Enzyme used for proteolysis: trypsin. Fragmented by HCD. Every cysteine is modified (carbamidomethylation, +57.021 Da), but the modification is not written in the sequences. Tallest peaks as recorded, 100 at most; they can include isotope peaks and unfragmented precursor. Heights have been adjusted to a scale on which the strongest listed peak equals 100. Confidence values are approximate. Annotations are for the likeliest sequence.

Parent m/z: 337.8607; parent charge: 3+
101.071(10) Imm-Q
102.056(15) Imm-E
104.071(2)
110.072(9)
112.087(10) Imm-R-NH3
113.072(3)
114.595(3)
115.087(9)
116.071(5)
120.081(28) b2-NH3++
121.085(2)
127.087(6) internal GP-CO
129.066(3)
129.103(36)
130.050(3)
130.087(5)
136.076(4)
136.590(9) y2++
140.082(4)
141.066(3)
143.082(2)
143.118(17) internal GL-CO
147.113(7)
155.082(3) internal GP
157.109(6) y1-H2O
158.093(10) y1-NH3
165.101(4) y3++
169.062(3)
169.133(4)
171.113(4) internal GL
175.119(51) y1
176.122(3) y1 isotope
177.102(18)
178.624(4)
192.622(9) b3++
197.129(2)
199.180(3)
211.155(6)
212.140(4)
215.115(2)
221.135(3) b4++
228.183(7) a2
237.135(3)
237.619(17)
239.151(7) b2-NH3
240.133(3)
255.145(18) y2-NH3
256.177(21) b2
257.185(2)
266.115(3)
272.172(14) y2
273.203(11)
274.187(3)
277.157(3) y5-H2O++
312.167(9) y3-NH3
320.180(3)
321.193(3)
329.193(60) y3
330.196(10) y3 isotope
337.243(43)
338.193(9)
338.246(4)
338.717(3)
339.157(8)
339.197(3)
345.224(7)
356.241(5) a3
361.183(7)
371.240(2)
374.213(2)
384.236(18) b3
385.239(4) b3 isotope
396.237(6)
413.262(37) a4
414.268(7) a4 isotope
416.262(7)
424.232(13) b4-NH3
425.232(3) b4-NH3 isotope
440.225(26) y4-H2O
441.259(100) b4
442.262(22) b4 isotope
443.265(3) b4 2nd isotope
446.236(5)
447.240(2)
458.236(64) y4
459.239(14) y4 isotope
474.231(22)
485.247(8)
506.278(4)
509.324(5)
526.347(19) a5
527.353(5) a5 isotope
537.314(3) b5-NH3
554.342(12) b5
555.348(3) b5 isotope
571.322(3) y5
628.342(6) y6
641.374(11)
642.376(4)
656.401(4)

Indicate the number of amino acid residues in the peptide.
9 residues.

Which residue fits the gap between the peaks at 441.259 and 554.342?
The residue mass of leucine or isoleucine (L/I) is 113.084, which matches the gap of 113.083.

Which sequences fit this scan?
RVQGLEGPR
ID confidence: near certain, 99%

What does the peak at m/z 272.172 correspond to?
Ion y2 is the peak at m/z 272.172: the last 2 residues (PR), charge 1+.

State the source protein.
Nestin (NES, P48681, Homo sapiens), residues 1133 to 1141.

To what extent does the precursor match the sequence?
That is an error of -1.8 ppm, since the calculated m/z is 337.8613.